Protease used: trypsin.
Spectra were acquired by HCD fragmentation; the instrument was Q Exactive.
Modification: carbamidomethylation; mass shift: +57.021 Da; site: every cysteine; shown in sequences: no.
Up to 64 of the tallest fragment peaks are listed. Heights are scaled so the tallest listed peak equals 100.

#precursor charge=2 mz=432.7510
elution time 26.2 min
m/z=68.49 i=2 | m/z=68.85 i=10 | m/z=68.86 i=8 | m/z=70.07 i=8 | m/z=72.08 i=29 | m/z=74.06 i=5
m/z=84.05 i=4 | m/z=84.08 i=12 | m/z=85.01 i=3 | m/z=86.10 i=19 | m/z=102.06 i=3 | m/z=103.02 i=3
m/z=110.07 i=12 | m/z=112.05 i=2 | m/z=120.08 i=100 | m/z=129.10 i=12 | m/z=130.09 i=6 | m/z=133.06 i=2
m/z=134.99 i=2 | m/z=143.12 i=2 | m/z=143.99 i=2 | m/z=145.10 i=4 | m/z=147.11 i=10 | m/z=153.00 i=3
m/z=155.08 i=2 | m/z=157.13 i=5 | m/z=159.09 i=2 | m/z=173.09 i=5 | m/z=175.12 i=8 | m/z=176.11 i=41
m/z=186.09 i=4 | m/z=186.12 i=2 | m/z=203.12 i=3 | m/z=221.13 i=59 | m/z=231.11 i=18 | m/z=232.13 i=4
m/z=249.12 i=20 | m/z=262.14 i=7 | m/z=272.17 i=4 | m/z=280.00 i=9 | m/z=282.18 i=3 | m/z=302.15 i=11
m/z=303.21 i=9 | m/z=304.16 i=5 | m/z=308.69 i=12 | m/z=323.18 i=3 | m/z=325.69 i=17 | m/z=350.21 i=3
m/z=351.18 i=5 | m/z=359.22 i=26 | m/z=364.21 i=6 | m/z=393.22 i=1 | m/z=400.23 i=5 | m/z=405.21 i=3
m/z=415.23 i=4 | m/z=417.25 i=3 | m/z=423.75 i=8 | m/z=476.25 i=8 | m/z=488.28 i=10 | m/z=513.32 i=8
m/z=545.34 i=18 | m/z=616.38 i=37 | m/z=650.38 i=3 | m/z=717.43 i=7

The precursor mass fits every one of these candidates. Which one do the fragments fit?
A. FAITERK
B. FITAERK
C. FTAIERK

The answer is C, FTAIERK. b and y ion matches: 4 for A, 4 for B and 8 for C.

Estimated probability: 98%
Interpreted peaks: 147.11 [y1+] | 303.21 [y2+] | 545.34 [y4+] | 616.38 [y5+] | 308.69 [y5++] | 717.43 [y6+] | 359.22 [y6++] | 249.12 [b2+] | 129.10 [y1-H2O+] | 130.09 [y1-NH3+] | 350.21 [y6-H2O++] | 231.11 [b2-H2O+] | 302.15 [b3-H2O+] | 415.23 [b4-H2O+] | 221.13 [a2+] | 423.75 [precursor-H2O++] | 145.10 [TA-CO internal] | 155.08 [TA-H2O internal] | 173.09 [TA internal] | 74.06 [imm T] | 84.05 [imm E-H2O] | 84.08 [imm K-NH3] | 86.10 [imm L/I] | 102.06 [imm E] | 120.08 [imm F]